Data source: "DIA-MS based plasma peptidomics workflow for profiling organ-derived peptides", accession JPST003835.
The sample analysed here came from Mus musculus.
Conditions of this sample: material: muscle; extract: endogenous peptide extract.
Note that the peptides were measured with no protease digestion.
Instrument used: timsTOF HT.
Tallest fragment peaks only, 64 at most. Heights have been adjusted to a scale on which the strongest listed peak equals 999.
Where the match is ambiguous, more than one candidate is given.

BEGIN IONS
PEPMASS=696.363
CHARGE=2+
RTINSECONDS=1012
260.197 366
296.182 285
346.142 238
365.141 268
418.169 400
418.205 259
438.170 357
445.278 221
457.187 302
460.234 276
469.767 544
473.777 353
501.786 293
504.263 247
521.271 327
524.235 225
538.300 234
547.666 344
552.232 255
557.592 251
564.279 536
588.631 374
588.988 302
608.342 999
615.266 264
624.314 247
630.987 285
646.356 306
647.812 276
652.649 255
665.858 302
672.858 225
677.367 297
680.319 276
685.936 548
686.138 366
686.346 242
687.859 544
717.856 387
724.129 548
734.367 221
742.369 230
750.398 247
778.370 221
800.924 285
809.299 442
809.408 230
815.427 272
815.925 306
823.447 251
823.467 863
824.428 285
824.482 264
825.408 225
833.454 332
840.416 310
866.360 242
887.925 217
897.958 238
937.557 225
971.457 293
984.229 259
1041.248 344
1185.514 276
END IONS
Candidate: [-17.0265]-QESQIKSYGQLK, probability 90%
Elemental formula: C61H98N16O21
Monoisotopic mass: 1390.7092 Da
Backbone bonds with an ion: 4 of 11
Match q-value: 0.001
Precursor neutral mass: 1390.711 Da
Fragment ions:
260.20 → y2
438.17 → b4-H2O
445.28 → y4
552.23 → b5-NH3
608.34 → y5
677.37 → y6-H2O
680.32 → b6-NH3
687.86 → precursor-NH3++
823.47 → y7